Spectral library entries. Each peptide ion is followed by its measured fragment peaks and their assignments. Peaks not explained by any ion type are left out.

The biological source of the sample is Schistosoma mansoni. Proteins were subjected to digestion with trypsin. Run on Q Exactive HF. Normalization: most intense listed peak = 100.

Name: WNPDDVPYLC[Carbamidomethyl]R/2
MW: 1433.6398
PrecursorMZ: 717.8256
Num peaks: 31
112.09 1 imm. R-17
136.08 3 imm. Y
159.09 29 imm. W
169.13 1 int. VP-28
175.12 4 y1
185.09 2 int. PD-28
197.13 4 int. VP
213.09 5 int. PD
261.12 3 int. PY
284.10 30 b2-17
301.13 7 b2
318.12 2 y2-17
328.11 26 int. PDD
335.15 3 y2
374.21 1 int. PYL
427.18 26 int. PDDV
431.20 1 y3-17
448.23 1 y3
496.18 1 b4-17
534.24 1 int. PYLC[Carbamidomethyl]
593.29 3 y4-18
611.21 3 b5-17
611.29 5 y4
691.32 8 y5-17
708.35 100 y5
807.42 40 y6
922.44 23 y7
1037.47 15 y8
1117.50 2 y9-17
1134.52 100 y9
1248.57 2 y10
Estimated probability: 99%